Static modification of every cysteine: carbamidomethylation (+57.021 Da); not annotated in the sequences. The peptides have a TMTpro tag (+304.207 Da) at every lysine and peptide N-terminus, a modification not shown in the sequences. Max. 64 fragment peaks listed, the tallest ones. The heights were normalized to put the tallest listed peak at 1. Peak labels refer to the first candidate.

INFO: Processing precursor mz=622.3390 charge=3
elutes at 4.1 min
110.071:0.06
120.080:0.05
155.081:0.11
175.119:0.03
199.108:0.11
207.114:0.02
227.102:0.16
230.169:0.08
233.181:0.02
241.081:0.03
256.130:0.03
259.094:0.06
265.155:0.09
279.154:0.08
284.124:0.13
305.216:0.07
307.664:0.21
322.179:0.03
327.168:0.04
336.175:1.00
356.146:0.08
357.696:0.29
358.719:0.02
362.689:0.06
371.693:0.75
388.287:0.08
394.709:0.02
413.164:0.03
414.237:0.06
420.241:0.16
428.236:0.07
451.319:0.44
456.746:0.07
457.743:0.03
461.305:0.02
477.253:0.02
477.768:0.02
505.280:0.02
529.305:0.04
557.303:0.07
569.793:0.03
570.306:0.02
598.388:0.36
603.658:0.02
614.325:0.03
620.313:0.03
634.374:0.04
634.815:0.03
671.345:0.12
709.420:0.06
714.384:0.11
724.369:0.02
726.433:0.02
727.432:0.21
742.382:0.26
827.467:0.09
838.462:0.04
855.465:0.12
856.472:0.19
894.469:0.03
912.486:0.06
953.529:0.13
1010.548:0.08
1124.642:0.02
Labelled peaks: y1 (451.32), y2 (598.39), y3 (727.43), y4 (856.47), y5 (953.53), y6 (1010.55), b1 (420.24), b2 (557.30), b2^2+ (279.15), b3 (614.33), b3^2+ (307.66), b4 (671.35), b4^2+ (336.18), b5 (742.38), b5^2+ (371.69), b6 (855.47), b6^2+ (428.24), b7 (912.49), b7^2+ (456.75), b8^2+ (505.28), b9^2+ (569.79), y3-H2O (709.42), y4-H2O (838.46), y11-H2O^2+ (714.38), b4-H2O^2+ (327.17), b5-H2O (724.37), b5-H2O^2+ (362.69), b7-H2O (894.47), a2 (529.31), a6 (827.47), internal-GP (155.08), internal-PE-CO (199.11), internal-PE (227.10), internal-EE-H2O (241.08), internal-EE (259.09), internal-GPE (284.12), internal-PEE (356.15), internal-GPEE (413.16), imm H (110.07), imm F (120.08), intact tag (305.22)
Peptide matches:
1. DHGGALGPEEFK [0.99]
Matched intensity: 84%
Bonds covered: 11 of 11
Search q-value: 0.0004
Measured neutral mass: 1863.995 Da
Residues whose order the peaks leave open: none

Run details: The sample was sourced from Homo sapiens. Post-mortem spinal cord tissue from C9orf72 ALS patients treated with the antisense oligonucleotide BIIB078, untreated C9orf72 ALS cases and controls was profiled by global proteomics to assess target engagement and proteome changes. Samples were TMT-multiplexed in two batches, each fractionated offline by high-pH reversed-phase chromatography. The sample: run type: fraction series; material: spinal cord tissue; extract: high-pH reversed-phase peptide fraction; fraction: 60. The digesting enzyme was trypsin. Fragmentation was carried out by HCD, with Orbitrap Astral as the instrument.